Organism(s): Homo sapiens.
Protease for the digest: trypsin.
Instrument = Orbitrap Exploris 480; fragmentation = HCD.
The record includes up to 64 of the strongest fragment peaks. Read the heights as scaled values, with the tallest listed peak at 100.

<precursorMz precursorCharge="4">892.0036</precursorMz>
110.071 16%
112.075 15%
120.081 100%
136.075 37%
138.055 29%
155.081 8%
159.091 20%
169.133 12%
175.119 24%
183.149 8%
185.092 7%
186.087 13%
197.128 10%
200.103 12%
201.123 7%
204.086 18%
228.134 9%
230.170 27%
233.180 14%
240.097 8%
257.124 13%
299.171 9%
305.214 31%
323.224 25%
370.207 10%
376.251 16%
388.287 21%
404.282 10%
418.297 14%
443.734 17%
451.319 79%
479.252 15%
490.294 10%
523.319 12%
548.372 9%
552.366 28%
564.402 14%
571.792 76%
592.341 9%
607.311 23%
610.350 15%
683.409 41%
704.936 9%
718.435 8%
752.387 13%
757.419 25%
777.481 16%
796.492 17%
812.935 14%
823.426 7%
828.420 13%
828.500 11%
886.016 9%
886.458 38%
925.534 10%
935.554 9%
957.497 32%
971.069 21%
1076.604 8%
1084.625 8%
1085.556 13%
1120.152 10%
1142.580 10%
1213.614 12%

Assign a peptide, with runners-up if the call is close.
(+304.21)-FASFEAQGALANIAVDK(+304.21)ANLEIMTK(+304.21) (very strong)

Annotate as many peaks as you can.
120.081 → imm(F)
451.319 → y1
683.409 → y3
886.458 → b5
957.497 → b6
305.214 → cleaved tag
552.366 → y2
757.419 → b4
971.069 → y12++
796.492 → y4
610.350 → b3
257.124 → AQG internal
1085.556 → b7
186.087 → QG internal
200.103 → AQ internal
1213.614 → b9
523.319 → b2
828.500 → y9++
1142.580 → b8
1120.152 → y15++
925.534 → y5
370.207 → QGAL internal
299.171 → LAN internal
935.554 → y11++
886.016 → y10++
592.341 → b3-H2O
228.134 → NI internal
718.435 → AVDK(+304.21) internal
1084.625 → y14++

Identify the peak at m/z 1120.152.
The m/z 1120.152 peak is y15++, meaning the last 15 residues (ANIAVDKANLEIMTK), charge 2+.